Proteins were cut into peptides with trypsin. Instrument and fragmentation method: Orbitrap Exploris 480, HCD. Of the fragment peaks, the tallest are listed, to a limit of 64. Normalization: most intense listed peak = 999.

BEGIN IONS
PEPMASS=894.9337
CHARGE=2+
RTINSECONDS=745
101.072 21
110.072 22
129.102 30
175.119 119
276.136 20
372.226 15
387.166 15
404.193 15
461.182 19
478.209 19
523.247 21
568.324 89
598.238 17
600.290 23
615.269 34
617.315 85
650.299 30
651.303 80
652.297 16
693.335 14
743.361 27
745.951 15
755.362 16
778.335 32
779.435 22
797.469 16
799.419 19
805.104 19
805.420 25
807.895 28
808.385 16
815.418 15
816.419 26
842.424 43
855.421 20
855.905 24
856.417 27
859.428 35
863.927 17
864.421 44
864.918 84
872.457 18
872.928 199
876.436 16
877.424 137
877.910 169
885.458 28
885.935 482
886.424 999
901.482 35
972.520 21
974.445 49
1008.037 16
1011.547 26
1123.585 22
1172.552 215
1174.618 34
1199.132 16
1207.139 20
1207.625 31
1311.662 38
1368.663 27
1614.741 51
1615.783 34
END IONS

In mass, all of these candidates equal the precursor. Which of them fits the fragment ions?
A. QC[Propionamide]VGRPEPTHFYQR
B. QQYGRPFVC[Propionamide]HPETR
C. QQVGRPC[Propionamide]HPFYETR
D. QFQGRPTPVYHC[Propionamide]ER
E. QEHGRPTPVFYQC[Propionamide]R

D = QFQGRPTPVYHC[Propionamide]ER. Number of matched b and y ions: 2 for A, 3 for B, 2 for C, 16 for D and 3 for E.

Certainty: good
Peak assignments: [(886.424, "parent-NH3++"), (885.935, "parent-H2O++"), (1172.552, "y9"), (175.119, "y1"), (617.315, "b5"), (1614.741, "b13"), (974.445, "y7"), (1311.662, "b11"), (1174.618, "b10"), (615.269, "y4"), (778.335, "y5"), (743.361, "b12++"), (1368.663, "y11-NH3"), (1011.547, "b9"), (600.290, "b5-NH3"), (110.072, "Imm-H"), (101.072, "a1"), (276.136, "b2"), (461.182, "y3-NH3"), (478.209, "y3"), (598.238, "y4-NH3"), (815.418, "b7"), (404.193, "b3"), (387.166, "b3-NH3"), (693.335, "y11++")]